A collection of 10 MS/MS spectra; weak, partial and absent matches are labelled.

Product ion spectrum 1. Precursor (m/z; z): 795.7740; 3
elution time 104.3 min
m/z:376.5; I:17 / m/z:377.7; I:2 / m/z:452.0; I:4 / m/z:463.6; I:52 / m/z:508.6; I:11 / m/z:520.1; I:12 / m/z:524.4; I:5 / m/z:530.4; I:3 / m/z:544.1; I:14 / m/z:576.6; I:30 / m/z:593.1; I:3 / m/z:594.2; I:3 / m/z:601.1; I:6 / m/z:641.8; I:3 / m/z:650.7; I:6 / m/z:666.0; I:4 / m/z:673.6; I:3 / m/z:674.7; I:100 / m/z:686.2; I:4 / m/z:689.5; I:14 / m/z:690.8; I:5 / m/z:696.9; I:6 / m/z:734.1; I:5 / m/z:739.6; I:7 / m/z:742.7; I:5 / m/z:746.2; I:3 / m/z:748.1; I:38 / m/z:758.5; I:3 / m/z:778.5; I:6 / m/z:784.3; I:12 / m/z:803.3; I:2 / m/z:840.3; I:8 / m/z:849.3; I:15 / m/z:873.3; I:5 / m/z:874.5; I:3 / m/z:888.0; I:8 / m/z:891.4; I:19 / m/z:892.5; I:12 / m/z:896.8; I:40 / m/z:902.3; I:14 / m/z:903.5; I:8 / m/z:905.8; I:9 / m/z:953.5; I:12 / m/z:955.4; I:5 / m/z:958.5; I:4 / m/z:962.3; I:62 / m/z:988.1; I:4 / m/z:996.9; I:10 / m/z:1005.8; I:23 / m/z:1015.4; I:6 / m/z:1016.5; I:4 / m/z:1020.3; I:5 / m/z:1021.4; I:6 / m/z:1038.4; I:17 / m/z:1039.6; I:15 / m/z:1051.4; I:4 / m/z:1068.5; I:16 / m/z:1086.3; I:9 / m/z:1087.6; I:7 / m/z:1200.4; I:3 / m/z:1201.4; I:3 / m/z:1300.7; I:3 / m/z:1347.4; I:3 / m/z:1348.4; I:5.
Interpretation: (+229.16)-AGATSEGVLANFFN(+0.98)SLLSK(+229.16) - 98%
Mass error: +0.4 ppm; Backbone bonds with an ion: 12 of 18; From protein: Cytoplasmic dynein 1 light intermediate chain 1 (Dync1li1, Q8R1Q8); Taxon: Mus musculus
Ion assignments: y1 at 376.5, y2 at 463.6, b9++ at 508.6, y7++ at 520.1, b4 at 530.4, b10++ at 544.1, y3 at 576.6, b12++ at 674.7, y4 at 689.5, b6 at 746.2, b13++ at 748.1, y5-H2O at 758.5, b7 at 803.3, b15-H2O++ or b15-NH3++ at 840.3, b15++ at 849.3, y6 at 891.4, y6 M+1 at 892.5, b16-H2O++ at 896.8, b8 at 902.3, b8 M+1 at 903.5, b16++ at 905.8, b17++ at 962.3, b18-H2O++ or b18-NH3++ at 996.9, b18++ or y17-H2O++ at 1005.8, b9 at 1015.4, b9 M+1 at 1016.5, y7 at 1038.4, b10-H2O at 1068.5, b10 at 1086.3

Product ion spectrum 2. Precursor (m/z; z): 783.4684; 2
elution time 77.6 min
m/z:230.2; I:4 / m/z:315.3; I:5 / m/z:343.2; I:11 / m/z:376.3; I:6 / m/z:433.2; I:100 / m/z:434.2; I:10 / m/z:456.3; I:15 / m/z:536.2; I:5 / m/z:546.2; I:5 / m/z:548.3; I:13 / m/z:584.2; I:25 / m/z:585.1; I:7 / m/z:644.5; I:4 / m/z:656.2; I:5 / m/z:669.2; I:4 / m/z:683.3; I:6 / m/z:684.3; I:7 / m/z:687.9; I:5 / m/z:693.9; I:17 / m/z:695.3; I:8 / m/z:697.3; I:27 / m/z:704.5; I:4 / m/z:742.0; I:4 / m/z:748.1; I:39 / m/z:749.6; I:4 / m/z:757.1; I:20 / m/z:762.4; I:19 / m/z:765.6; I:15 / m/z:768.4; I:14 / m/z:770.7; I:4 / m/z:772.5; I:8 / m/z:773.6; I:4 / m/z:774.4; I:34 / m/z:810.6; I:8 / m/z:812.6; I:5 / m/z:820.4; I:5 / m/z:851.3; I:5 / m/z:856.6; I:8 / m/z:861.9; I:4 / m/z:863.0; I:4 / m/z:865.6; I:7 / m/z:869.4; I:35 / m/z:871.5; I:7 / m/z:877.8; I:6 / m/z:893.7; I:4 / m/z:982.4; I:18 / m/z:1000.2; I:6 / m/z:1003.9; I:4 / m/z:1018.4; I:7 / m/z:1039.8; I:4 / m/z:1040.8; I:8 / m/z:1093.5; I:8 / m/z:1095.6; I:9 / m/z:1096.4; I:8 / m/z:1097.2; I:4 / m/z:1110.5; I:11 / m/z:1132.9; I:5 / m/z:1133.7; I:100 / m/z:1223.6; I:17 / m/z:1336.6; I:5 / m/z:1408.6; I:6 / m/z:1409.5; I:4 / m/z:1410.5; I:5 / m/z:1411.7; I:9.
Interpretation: (+229.16)-LLQISSFN(+0.98)GK(+229.16) - 99%
Mass error: -0.5 ppm; Backbone bonds with an ion: 8 of 9
Ion assignments: a1 at 315.3, b1 at 343.2, y1 at 376.3, y2 at 433.2, y2 M+1 at 434.2, b2 at 456.3, y3 at 548.3, b3 at 584.2, b3 M+1 at 585.1, y4 at 695.3, b4 at 697.3, precursor-H2O++ at 774.4, y6-H2O at 851.3, y6 at 869.4, b6 at 871.5, y7 at 982.4, b7 at 1018.4, y8-NH3 at 1093.5, y8 at 1110.5, b8 at 1133.7, y9 at 1223.6

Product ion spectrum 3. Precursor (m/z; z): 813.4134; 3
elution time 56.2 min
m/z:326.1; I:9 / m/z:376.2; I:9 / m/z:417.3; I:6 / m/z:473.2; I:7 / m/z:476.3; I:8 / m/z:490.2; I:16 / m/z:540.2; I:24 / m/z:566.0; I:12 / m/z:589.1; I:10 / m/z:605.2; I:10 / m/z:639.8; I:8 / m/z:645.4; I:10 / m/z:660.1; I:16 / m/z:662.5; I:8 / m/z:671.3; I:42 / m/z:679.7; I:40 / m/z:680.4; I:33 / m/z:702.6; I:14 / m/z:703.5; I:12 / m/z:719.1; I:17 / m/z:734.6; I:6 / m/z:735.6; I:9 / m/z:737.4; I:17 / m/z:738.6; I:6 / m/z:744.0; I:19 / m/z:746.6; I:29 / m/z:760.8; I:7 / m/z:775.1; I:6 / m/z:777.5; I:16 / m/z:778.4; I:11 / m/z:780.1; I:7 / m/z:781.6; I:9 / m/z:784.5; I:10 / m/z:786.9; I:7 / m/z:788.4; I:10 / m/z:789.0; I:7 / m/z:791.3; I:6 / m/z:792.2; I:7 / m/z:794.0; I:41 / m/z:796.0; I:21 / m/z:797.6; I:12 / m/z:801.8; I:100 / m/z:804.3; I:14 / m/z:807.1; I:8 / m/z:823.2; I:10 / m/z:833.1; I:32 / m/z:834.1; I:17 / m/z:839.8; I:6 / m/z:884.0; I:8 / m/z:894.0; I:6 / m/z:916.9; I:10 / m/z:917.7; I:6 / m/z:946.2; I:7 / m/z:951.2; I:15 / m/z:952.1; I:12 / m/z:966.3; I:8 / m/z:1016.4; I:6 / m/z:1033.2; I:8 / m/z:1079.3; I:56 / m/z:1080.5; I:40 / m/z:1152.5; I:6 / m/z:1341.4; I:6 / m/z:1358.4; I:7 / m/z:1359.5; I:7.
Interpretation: (+229.16)-MNGQYQQPLDSLNNDNK(+229.16) via the M+1 peak - 99%
Backbone bonds with an ion: 13 of 16; From protein: Ubiquitin carboxyl-terminal hydrolase 22 (Usp22, Q5DU02); Taxon: Mus musculus
Ion assignments: y1 at 376.2, y5++ at 417.3, y2 at 490.2, b7++ at 540.2, b8++ at 589.1, y3 at 605.2, b9++ at 645.4, b4 at 660.1, y10++ at 679.7, b10++ at 702.6, y4 at 719.1, b11-H2O++ at 737.4, y11++ at 744.0, b11++ at 746.6, b12-H2O++ at 794.0, precursor-H2O+++ at 807.1, b5 at 823.2, y5 at 833.1, y5 M+1 at 834.1, b14++ at 916.9, y6 at 946.2, b6 at 951.2, y7-NH3 at 1016.4, y7 at 1033.2, b7 at 1079.3, b7 M+1 at 1080.5, y10-NH3 at 1341.4, y10 at 1358.4, y10 M+1 at 1359.5

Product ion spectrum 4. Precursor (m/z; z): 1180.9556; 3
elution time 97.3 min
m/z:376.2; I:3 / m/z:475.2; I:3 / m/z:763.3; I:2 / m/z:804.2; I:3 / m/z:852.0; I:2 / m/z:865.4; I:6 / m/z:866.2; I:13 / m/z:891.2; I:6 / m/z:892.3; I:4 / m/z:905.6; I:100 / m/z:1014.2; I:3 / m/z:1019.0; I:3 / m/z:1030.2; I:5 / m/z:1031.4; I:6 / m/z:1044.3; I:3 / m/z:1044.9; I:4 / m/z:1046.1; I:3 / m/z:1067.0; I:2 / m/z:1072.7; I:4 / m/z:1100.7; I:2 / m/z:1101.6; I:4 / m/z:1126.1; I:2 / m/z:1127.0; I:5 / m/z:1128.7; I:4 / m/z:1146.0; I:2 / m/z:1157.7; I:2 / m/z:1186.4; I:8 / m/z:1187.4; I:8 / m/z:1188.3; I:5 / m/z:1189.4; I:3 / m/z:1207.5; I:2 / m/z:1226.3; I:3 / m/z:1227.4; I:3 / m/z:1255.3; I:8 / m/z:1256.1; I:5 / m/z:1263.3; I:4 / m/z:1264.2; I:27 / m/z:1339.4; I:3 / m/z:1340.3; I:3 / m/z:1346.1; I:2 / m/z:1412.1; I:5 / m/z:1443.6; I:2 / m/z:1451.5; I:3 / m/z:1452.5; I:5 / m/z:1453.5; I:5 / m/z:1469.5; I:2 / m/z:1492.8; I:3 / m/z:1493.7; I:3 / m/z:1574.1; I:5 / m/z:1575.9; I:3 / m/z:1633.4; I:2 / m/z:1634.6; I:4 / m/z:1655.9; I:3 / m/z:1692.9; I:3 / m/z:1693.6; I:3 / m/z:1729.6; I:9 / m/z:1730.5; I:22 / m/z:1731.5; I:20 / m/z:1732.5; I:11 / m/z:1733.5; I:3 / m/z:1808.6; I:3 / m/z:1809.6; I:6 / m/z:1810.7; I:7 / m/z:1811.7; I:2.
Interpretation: (+229.16)-C(+57.02)TSGQSFEVILK(+229.16)PPSFDGVPEFNASLPR via the M+3 peak - 70%; alternatively (+229.16)-C(+57.02)TSGQ(+0.98)SFEVILK(+229.16)PPSFDGVPEFNASLPR via the M+2 peak - 15%
Deamidation and a 13C precursor both add about 1 Da.
From protein: Stathmin-4 (Stmn4, P63042); Taxon: Mus musculus
Ion assignments for the leading candidate: b5 at 763.3, y7 at 804.2, y16++ at 865.4, y9 at 1030.2, b8 at 1126.1, y11 at 1186.4, b11 at 1451.5, y16 at 1729.6, b12 at 1808.6

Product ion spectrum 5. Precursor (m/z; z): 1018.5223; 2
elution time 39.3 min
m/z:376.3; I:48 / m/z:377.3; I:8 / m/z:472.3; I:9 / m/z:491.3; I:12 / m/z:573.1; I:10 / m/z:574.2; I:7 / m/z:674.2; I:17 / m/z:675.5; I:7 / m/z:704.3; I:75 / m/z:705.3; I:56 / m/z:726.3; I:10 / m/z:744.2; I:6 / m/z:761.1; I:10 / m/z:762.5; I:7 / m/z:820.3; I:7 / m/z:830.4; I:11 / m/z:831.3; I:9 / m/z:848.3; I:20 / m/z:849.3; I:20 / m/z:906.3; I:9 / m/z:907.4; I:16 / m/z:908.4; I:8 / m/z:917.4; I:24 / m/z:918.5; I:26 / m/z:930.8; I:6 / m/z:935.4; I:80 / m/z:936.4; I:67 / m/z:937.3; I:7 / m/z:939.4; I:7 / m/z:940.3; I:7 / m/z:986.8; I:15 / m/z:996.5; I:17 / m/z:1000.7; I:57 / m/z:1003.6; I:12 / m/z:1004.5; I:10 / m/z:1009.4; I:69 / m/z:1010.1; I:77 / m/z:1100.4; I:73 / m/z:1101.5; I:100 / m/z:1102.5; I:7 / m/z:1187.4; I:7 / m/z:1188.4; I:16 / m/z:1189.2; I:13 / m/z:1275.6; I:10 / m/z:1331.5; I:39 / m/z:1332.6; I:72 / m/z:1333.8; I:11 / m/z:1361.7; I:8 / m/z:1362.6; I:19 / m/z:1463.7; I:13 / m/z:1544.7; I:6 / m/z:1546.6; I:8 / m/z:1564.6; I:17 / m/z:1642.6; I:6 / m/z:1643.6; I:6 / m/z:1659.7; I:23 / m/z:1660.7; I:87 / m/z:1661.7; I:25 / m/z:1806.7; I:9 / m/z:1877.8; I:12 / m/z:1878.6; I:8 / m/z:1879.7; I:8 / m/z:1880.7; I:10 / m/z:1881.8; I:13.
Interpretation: (+229.16)-NQTTSSSPPSDNVDK(+229.16) via the M+1 peak - 75%; alternatively (+229.16)-NQTTSSSPPSDN(+0.98)VDK(+229.16) - 25%
Deamidation and a 13C precursor both add about 1 Da.
From protein: TRPM8 channel-associated factor 1 (Tcaf1, Q8BNE1); Taxon: Mus musculus
Ion assignments for the leading candidate: y1 at 376.3, y1 M+1 at 377.3, b2 at 472.3, y2 at 491.3, b3 at 573.1, b4 at 674.2, y4 at 704.3, b5-NH3 at 744.2, a6 at 820.3, b6-H2O at 830.4, b6 at 848.3, y6 at 906.3, b7-H2O at 917.4, b7 at 935.4, y7 at 1003.6, precursor-H2O++ at 1009.4, y8 at 1100.4, a9 at 1101.5, y9 at 1187.4, b11 at 1331.5, y11 at 1361.7, b13 at 1544.7, y13-NH3 at 1546.6, b14-NH3 at 1642.6, b14-NH3 M+1 at 1643.6, b14 at 1659.7

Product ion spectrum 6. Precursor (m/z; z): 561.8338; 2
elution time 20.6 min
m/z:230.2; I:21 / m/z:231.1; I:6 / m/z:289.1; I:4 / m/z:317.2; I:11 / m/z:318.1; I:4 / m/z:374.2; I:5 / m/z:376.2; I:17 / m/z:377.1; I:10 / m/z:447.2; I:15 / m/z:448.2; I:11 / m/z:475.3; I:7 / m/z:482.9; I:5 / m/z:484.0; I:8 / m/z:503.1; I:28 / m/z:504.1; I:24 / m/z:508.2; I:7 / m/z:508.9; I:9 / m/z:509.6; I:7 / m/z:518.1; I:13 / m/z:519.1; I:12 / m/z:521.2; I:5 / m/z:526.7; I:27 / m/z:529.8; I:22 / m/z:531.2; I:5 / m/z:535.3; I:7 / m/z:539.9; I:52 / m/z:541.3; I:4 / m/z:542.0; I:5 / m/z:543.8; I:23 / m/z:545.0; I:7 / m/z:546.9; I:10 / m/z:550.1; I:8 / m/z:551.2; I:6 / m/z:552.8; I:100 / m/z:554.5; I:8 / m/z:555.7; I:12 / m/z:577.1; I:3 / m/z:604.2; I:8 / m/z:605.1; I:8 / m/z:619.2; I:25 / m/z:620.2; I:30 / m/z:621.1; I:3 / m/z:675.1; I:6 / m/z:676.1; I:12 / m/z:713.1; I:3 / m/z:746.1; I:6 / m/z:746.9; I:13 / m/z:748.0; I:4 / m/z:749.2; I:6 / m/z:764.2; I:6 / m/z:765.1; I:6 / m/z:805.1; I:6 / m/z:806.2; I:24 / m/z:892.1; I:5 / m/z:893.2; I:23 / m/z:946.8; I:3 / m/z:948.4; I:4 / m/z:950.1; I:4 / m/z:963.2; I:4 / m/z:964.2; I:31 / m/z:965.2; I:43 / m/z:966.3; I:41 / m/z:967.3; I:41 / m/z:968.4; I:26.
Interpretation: (+229.16)-SGETAAK(+229.16) via the M+1 peak - 98%
Backbone bonds with an ion: 6 of 6; From protein: Small ribosomal subunit protein mS39 (Ptcd3, Q14C51); Taxon: Mus musculus
Ion assignments: a1 at 289.1, b1 at 317.2, b2 at 374.2, y1 at 376.2, y2 at 447.2, a3 at 475.3, b3 at 503.1, y3 at 518.1, b4 at 604.2, y4 at 619.2, b5 at 675.1

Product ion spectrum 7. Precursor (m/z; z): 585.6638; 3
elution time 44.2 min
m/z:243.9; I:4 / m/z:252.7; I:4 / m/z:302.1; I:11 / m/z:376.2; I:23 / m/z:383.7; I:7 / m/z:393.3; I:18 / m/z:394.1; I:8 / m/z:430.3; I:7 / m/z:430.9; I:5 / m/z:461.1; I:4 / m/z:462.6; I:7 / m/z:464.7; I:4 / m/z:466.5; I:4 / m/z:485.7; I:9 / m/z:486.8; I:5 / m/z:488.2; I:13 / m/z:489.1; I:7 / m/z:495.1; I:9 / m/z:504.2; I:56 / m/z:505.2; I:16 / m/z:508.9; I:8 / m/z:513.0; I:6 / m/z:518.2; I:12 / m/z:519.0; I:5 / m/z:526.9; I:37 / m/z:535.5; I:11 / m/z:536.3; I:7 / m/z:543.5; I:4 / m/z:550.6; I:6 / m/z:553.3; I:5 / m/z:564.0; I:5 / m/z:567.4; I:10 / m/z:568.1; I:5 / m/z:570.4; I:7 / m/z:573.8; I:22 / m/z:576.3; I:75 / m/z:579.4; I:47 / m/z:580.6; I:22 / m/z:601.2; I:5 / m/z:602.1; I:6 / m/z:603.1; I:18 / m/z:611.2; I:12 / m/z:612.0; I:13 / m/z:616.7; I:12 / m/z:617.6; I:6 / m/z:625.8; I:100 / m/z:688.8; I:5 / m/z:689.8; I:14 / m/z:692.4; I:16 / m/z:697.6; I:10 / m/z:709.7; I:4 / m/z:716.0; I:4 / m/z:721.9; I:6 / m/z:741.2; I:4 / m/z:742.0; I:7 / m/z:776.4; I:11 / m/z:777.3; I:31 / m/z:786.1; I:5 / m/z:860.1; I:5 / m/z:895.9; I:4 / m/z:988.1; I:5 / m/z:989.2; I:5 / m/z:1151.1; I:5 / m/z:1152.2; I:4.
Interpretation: (+229.16)-ELETQTGYVQK(+229.16) via the M+1 peak - 99%
Backbone bonds with an ion: 7 of 10; From protein: Janus kinase and microtubule interacting protein 2 (Jakmip2, D3YXK0); Taxon: Mus musculus
Ion assignments: y2++ at 252.7, y3++ at 302.1, y1 at 376.2, y4++ at 383.7, y6++ at 462.6, b7-H2O++ at 485.7, b7++ at 495.1, y2 at 504.2, y2 M+1 at 505.2, y7-NH3++ or y7-H2O++ at 518.2, y7++ at 526.9, b8-H2O++ at 567.4, b8++ at 576.3, precursor-H2O+++ at 579.4, b3 at 601.2, y3 at 603.1, b9-H2O++ at 616.7, b9++ at 625.8

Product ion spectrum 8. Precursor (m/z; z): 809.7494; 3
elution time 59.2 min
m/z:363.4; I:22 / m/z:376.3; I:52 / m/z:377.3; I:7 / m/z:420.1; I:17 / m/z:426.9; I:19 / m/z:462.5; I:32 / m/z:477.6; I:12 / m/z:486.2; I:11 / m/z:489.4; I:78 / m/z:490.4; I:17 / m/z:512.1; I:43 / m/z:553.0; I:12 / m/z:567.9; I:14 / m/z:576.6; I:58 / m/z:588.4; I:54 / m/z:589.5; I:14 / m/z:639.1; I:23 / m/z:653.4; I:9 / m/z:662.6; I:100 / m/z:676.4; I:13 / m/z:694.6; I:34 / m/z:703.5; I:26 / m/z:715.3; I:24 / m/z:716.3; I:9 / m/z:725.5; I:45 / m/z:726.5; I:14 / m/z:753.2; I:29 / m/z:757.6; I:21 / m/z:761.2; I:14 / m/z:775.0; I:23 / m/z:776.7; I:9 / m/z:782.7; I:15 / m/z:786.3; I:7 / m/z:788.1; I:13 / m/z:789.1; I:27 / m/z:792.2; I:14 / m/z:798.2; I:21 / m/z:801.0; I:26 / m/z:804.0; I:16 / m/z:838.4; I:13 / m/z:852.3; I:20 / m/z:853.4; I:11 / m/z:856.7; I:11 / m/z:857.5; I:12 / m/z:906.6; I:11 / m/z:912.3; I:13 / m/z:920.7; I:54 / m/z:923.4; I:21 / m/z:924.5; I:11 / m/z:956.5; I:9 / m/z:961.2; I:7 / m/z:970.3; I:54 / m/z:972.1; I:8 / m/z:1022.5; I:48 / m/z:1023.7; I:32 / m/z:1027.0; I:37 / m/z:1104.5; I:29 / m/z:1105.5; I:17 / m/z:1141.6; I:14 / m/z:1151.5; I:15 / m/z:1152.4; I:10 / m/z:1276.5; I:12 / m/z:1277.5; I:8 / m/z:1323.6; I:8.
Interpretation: (+229.16)-QQTQHAVEGDC(+47.98)DIHVLK(+229.16) - 90%
Mass error: -0.1 ppm; Backbone bonds with an ion: 12 of 16; From protein: Alpha-2-HS-glycoprotein (AHSG, P12763); Taxon: Bos taurus
Ion assignments: y4++ at 363.4, y1 at 376.3, y1 M+1 at 377.3, b5++ at 426.9, b6++ at 462.5, b2 at 486.2, y2 at 489.4, y2 M+1 at 490.4, b7++ at 512.1, b8++ at 576.6, y3 at 588.4, y3 M+1 at 589.5, y9++ at 639.1, b10-H2O++ at 653.4, b10++ at 662.6, y10++ at 703.5, b4 at 715.3, b4 M+1 at 716.3, y4 at 725.5, y4 M+1 at 726.5, b12-H2O++ at 786.3, precursor-H2O+++ at 804.0, y5 at 838.4, b5 or b13++ at 852.3, y13++ at 856.7, b14++ or y14++ at 920.7, b6 at 923.4, b6 M+1 at 924.5, b15-H2O++ at 961.2, b15++ at 970.3, b7 at 1022.5, b7 M+1 at 1023.7, b16++ at 1027.0, y7 at 1104.5, y7 M+1 at 1105.5, b8 at 1151.5, b8 M+1 at 1152.4, y9 at 1276.5, y9 M+1 at 1277.5, b10 at 1323.6

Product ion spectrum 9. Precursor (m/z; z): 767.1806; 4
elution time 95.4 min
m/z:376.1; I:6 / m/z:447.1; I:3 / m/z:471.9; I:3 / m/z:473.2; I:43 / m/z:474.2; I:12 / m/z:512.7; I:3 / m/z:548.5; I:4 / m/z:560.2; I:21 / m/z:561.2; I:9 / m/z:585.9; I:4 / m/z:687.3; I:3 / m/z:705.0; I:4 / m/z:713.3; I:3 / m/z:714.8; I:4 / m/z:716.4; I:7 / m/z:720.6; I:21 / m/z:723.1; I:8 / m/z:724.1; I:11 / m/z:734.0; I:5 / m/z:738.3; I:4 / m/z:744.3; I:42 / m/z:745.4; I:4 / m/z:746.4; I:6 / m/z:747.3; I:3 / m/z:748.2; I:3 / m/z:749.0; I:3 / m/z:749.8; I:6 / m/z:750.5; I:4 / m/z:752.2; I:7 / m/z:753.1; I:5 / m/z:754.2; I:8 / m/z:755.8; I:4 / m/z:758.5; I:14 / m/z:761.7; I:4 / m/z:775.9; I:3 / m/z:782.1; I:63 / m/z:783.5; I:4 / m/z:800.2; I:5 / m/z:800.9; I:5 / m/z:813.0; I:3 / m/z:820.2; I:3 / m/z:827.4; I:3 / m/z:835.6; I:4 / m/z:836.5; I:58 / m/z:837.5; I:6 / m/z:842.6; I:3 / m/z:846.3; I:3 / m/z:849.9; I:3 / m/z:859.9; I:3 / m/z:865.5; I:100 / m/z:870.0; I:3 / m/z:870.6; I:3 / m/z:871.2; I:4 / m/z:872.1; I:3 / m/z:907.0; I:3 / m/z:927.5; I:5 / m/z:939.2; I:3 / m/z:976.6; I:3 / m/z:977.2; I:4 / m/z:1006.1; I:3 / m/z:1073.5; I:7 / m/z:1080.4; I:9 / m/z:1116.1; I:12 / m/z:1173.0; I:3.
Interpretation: (+229.16)-N(+0.98)GALVNAATAGAQETPLHLVALYSPK(+229.16) - 40%; alternatively (+229.16)-NGALVN(+0.98)AATAGAQETPLHLVALYSPK(+229.16) - 10%
Too few site-determining ions to place the modification firmly.
Ion assignments for the leading candidate: y1 at 376.1, y2 or b3 at 473.2, y3 at 560.2, y3 M+1 at 561.2, y5 at 836.5, y5 M+1 at 837.5, y23+++ at 865.5, b20++ at 1080.4

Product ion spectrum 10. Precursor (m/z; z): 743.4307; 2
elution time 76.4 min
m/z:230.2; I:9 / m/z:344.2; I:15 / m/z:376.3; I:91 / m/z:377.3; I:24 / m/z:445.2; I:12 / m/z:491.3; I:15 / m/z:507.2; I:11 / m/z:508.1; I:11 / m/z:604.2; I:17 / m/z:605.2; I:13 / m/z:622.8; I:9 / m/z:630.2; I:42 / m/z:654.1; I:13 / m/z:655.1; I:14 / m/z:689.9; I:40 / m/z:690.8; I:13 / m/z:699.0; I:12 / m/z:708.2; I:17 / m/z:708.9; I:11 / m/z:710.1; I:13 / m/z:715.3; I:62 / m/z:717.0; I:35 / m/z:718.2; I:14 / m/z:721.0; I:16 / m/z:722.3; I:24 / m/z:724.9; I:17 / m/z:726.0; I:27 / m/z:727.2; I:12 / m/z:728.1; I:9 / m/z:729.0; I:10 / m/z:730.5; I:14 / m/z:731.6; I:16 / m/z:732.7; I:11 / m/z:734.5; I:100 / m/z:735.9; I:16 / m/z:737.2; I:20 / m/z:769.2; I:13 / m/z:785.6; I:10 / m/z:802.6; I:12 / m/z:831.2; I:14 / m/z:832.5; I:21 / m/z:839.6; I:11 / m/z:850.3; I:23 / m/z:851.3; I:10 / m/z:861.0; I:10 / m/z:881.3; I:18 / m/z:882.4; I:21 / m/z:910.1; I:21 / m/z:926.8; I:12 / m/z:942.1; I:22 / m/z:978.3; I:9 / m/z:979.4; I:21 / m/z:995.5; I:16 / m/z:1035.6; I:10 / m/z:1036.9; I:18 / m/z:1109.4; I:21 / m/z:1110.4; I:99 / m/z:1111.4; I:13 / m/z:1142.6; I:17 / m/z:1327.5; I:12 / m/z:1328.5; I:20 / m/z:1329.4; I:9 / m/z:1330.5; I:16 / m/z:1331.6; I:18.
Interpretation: (+229.16)-NYFN(+0.98)ILDK(+229.16) - 80%; alternatively (+229.16)-NYFNILDK(+229.16) via the M+1 peak - 5%
Deamidation and a 13C precursor both add about 1 Da.
From protein: F-box only protein 25 (Fbxo25, Q9D2Y6); Taxon: Mus musculus
Ion assignments for the leading candidate: b1 at 344.2, y1 at 376.3, y1 M+1 at 377.3, y2 at 491.3, b2 at 507.2, y3 at 604.2, b3 at 654.1, y4 at 717.0, y4 M+1 at 718.2, precursor-H2O++ at 734.5, b4 at 769.2, y5 at 832.5, b5 at 882.4, y6 at 979.4, b6 at 995.5, b7 at 1110.4, b7 M+1 at 1111.4, y7 at 1142.6

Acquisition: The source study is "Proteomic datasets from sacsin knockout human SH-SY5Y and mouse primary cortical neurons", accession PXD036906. The sample was taken from Mus musculus. The digest was prepared with trypsin. The technique used to fragment the peptides was CID. The fragment scans are low resolution (about ±0.5 m/z).